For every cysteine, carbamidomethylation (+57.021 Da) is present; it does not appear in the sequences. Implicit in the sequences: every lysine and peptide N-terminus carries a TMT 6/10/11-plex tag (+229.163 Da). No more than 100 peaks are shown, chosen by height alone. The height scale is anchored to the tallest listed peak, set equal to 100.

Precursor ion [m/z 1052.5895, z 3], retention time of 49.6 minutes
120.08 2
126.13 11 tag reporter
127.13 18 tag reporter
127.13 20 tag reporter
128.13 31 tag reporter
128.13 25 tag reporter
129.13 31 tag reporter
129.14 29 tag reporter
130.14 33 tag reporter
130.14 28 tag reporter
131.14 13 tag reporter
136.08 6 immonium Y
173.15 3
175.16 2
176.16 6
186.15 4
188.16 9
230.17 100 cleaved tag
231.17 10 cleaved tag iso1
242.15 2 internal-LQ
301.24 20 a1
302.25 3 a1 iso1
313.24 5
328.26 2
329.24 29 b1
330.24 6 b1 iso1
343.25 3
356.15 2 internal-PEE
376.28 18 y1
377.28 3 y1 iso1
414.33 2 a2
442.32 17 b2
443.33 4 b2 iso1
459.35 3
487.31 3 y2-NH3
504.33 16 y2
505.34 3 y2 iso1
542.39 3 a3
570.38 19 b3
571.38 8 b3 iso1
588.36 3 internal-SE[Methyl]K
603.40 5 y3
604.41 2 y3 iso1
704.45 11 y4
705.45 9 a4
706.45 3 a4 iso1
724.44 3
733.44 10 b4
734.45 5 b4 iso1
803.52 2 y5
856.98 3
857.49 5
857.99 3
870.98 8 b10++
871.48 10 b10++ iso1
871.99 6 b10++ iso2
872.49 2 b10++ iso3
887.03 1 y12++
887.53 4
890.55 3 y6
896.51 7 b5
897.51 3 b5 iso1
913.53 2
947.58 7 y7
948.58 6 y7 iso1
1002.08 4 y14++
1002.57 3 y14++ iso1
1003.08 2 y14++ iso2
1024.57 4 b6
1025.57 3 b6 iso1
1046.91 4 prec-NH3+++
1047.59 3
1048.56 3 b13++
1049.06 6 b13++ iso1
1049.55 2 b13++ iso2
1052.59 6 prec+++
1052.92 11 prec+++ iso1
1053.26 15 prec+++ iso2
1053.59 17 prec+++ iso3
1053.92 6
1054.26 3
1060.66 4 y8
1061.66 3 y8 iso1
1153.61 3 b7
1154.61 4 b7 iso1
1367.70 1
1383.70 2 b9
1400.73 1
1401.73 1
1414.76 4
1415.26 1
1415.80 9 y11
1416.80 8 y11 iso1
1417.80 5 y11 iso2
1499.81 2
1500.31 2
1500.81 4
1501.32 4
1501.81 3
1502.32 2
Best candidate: VLQYYQESE[Methyl]KPEELGSVTVQK (prob. 90%)
Elemental formula: C134[13C]12H234N29[15N]3O44
Theoretical neutral mass: 3154.7370 Da
Explained intensity: 89%
From protein: Mitochondrial carrier homolog 2 (Mtch2, Q791V5)
Position in protein: 91-111
Neutral mass: 3154.747 Da

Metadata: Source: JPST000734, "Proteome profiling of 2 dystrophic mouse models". Species: Mus musculus. The sample: strain: C57BL/6 background; material: tibialis anterior muscle; health: mixed: healthy and Duchenne muscular dystrophy models; time: 16 weeks of age; multiplexed genotypes: wild type, mdx, mdx52 (3 mice each); fraction: IEF fraction 70. enzyme=trypsin. Measured on Q Exactive (HCD).